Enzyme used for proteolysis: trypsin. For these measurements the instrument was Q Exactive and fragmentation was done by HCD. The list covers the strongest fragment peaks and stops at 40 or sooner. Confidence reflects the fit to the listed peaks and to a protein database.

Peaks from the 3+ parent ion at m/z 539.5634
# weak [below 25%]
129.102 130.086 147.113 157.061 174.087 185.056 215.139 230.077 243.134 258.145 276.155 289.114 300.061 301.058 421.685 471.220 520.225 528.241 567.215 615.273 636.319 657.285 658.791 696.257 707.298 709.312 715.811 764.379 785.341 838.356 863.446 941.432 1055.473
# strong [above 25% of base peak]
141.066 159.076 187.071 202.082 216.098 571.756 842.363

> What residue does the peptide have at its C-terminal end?
Lysine (K).

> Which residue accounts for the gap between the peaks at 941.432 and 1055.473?
Difference 114.041, in line with asparagine (N) (residue mass 114.043).

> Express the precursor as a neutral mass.
Multiplying (m/z − 1.00728) by 3 gives a neutral mass of 1615.668 Da.

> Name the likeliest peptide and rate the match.
ADNSSSNVGGAHDEEK
Confidence in the match: 99%
Close rivals: none found

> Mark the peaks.
147.113: y1; 276.155: y2; 520.225: y4; 657.285: y5; 785.341: y7; 842.363: y8; 421.685: y8(2+); 941.432: y9; 471.220: y9(2+); 1055.473: y10; 528.241: y10(2+); 571.756: y11(2+); 615.273: y12(2+); 658.791: y13(2+); 715.811: y14(2+); 187.071: b2; 129.102: y1-H2O; 130.086: y1-NH3; 258.145: y2-H2O; 707.298: y14-NH3(2+); 159.076: a2; 174.087: internal NS-CO; 202.082: internal NS; 230.077: internal DN; 289.114: internal NSS

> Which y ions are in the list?
y1, y2, y4, y5, y7, y8, y9, y10, y11, y12, y13 and y14.

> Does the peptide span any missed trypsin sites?
Zero missed sites.